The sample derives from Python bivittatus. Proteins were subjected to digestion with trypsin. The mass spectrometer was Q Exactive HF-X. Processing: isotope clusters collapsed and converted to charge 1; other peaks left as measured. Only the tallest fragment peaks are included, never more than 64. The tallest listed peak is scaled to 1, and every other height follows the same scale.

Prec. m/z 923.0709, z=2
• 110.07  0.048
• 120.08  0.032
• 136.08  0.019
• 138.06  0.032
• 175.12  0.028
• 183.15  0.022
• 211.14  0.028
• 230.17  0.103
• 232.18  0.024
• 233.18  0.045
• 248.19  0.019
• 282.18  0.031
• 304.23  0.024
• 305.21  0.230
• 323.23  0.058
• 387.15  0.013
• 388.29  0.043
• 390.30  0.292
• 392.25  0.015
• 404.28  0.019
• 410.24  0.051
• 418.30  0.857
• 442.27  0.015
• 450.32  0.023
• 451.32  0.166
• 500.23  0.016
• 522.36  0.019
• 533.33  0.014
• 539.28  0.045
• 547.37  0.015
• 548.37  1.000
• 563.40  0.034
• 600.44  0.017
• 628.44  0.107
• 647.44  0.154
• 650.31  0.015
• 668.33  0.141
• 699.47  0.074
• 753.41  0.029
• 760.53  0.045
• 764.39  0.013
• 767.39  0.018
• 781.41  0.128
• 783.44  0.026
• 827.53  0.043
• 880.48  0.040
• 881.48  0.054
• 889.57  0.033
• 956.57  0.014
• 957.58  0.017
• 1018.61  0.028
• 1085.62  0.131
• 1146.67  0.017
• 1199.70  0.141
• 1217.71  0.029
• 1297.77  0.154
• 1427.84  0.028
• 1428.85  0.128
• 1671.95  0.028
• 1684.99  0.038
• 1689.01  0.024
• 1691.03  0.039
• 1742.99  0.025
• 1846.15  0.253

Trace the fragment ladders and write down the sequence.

The neutral mass is 1844.127 Da for the 2+ precursor at m/z 923.0709.

y series, read from the C-terminus, starting from water plus a proton (19.018):
y1 451.32: +432.30 = K(+304.21)
y2 548.37: +97.05 = P
y3 647.44: +99.07 = V
y4 760.53: +113.09 = L/I
y5 889.57: +129.04 = E
y6 1018.61: +129.04 = E
y7 1146.67: +128.06 = Q
y8 1217.71: +71.04 = A
y10 1427.84: +210.13 = a mass that would fit L/I + P
What is left from the last y ion to MH+: 417.29 = L/I with the terminal +304.21

b series, N-terminal residue first, counted from a proton (1.007):
b1 418.30: +417.29 = L/I with the terminal +304.21
b3 628.44: +210.14 = a mass that would fit L/I + P
b4 699.47: +71.03 = A
b5 827.53: +128.06 = Q
b6 956.57: +129.04 = E
b7 1085.62: +129.05 = E
b9 1297.77: +212.15 = a mass that would fit L/I + V
MH+ minus water minus the last b ion: 529.35 = a mass that would fit K(+304.21) + P

Partial sequence: (+304.21)-L<gap 210.14>AQEELVPK(+304.21). L = Leu or Ile.

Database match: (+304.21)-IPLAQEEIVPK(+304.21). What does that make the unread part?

210.14 Da is PL, whose residues add up to 210.137.
Its calculated mass is 1844.127 Da, and the precursor gives 1844.127.

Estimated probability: 0.99
Fragment ions:
| m/z | ion |
|---|---|
| 183.15 | internal PL-CO |
| 211.14 | internal PL |
| 282.18 | internal PLA |
| 305.21 | tag ion |
| 387.15 | internal QEE |
| 390.30 | a1 |
| 410.24 | internal PLAQ |
| 418.30 | b1 |
| 451.32 | y1 |
| 500.23 | internal QEEI |
| 539.28 | internal PLAQE |
| 548.37 | y2 |
| 600.44 | a3 |
| 628.44 | b3 |
| 647.44 | y3 |
| 668.33 | internal PLAQEE |
| 699.47 | b4 |
| 760.53 | y4 |
| 827.53 | b5 |
| 889.57 | y5 |
| 956.57 | b6 |
| 1018.61 | y6 |
| 1085.62 | b7 |
| 1146.67 | y7 |
| 1199.70 | y8-H2O |
| 1217.71 | y8 |
| 1297.77 | b9 |
| 1427.84 | y10 |